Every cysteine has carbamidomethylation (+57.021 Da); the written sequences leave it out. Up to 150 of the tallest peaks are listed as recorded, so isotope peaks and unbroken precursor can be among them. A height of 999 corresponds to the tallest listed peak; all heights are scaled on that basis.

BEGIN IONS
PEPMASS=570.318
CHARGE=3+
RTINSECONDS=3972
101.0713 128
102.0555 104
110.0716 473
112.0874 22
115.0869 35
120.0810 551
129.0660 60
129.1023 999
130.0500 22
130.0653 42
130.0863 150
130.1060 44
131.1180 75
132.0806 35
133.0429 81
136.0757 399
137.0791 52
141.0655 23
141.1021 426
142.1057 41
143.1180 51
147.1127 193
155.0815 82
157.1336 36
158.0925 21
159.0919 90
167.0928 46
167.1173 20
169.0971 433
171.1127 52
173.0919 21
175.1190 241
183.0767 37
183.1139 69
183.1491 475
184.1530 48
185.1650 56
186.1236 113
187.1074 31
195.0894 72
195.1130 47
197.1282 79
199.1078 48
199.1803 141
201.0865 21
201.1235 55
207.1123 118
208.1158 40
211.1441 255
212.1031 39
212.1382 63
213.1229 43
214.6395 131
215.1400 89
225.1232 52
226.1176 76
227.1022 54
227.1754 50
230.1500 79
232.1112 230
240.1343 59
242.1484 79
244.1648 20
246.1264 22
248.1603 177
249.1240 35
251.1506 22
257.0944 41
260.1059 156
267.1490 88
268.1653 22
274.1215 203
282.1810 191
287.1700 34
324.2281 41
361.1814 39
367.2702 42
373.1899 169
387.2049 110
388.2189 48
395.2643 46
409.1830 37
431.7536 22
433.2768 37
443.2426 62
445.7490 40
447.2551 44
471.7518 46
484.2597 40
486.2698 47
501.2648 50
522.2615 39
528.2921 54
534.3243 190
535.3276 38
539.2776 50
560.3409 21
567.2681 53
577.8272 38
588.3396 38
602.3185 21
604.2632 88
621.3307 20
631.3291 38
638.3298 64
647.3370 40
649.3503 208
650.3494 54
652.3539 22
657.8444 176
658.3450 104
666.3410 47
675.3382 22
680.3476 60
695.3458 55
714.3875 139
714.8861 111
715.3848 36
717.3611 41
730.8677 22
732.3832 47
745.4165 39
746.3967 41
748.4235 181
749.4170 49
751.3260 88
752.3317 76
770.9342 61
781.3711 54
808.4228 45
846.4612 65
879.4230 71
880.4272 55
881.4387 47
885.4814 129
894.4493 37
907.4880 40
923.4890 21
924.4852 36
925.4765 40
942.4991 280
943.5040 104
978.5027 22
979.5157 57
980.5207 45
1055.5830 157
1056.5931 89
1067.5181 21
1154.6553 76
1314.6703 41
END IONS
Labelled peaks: 147.1127 (y(1) +K), 248.1603 (y(2) +T), 433.2768 (y(4) +GK), 534.3243 (y(5) +T), 649.3503 (y(6) +D), 748.4235 (y(7) +V), 885.4814 (y(8) +H), 443.2426 (y(8) 2+), 942.4991 (y(9) +G), 471.7518 (y(9) 2+), 1055.5830 (y(10) +L), 528.2921 (y(10) 2+), 1154.6553 (y(11) +V), 577.8272 (y(11) 2+), 1314.6703 (y(12) +C), 657.8444 (y(12) 2+), 714.3875 (y(13) 2+ +I), 770.9342 (y(14) 2+ +I), 169.0971 (b(2) +AP), 282.1810 (b(3) +I), 395.2643 (b(4) +I), 129.1023 (y(1)-H2O), 130.0863 (y(1)-NH3), 230.1500 (y(2)-H2O), 924.4852 (y(9)-H2O), 925.4765 (y(9)-NH3), 141.1021 (a(2)), 367.2702 (a(4)), 287.1700 (TGK internal), 324.2281 (PII internal), 373.1899 (ICV internal), 387.2049 (IIC internal), 388.2189 (TGKT internal), 409.1830 (GHVD internal), 484.2597 (PIIC internal), 110.0716 (Imm-H), 133.0429 (Imm-C(cam)), 142.1057 (a(2) 13C), 535.3276 (y(5) 13C), 650.3494 (y(6) 13C), 658.3450 (y(12) 2+ 13C), 714.8861 (y(13) 2+ 13C), 715.3848 (y(13) 2+ 13C2), 943.5040 (y(9) 13C), 1056.5931 (y(10) 13C)
Shortlist:
1. APIICVLGHVDTGKTK (very high)
Formula: C75H129N21O22S | Taxon: Homo sapiens | Neutral mass: 1707.932 Da | Residues whose order the peaks leave open: A1-P2, G13-K14

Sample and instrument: The specimen is from Homo sapiens. Sample conditions: material: fibroblast cells; treatment: interleukin 1-beta; extract: nuclear protein fraction; method: data-dependent LC-MS/MS, Q Exactive, label-free. The proteins had been digested by trypsin. Spectra were acquired by HCD fragmentation.